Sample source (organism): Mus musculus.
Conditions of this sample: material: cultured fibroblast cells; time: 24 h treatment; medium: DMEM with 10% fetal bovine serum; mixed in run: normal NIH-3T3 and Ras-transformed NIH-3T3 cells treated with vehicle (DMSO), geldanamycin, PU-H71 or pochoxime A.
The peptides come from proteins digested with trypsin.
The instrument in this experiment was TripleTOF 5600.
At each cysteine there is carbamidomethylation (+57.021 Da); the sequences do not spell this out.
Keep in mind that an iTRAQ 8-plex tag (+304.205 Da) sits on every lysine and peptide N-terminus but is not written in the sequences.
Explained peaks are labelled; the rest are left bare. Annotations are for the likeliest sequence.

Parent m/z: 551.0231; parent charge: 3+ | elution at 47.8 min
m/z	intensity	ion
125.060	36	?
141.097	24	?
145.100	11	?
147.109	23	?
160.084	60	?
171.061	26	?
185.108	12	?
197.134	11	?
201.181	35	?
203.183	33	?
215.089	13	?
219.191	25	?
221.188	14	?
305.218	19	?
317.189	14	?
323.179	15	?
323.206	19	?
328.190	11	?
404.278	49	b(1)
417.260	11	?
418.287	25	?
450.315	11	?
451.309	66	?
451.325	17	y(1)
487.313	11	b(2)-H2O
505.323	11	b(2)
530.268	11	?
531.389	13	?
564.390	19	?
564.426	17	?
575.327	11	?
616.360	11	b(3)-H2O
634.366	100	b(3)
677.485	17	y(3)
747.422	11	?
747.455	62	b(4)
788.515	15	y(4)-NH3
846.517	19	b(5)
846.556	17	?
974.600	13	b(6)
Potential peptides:
1) VTELVQILK (almost certain, 99%)
Modifications: only the fixed ones | Formula: C62[13C]14H135N17[15N]2O20 | Precursor error: -4.0 ppm | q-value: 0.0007 | Protein: Probable ATP-dependent RNA helicase DDX28 (Ddx28, Q9CWT6) | Observed mass: 1650.047 Da | Order not shown by the fragments: none